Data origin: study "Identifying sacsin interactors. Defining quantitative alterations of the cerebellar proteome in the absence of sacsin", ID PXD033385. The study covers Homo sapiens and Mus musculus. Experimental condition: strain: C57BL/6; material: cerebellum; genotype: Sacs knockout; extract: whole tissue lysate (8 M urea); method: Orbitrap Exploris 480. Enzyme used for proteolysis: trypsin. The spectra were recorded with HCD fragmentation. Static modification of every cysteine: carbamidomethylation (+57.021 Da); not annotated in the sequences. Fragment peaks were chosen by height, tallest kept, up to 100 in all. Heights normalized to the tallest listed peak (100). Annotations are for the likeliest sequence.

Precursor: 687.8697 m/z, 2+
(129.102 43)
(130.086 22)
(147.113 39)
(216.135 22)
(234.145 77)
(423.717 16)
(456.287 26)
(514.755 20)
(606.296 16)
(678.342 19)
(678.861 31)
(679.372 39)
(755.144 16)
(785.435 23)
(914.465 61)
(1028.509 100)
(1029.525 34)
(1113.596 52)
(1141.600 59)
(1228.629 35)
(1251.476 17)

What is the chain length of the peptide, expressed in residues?
12 residues long.

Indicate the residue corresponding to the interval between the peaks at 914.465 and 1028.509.
Taking the difference yields 114.044, in agreement with asparagine (N), residue mass 114.043.

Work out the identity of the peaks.
129.102,y1-H2O+
130.086,y1-NH3+
147.113,y1+
216.135,y2-H2O+
234.145,y2+
456.287,b4+
514.755,b9++
606.296,b11-NH3++
678.861,precursor-H2O++
785.435,b7+
914.465,b8+
1028.509,b9+
1113.596,y10-H2O+
1141.600,b10+
1228.629,b11+

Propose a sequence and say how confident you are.
#1 SRLVNTNENLSK - firm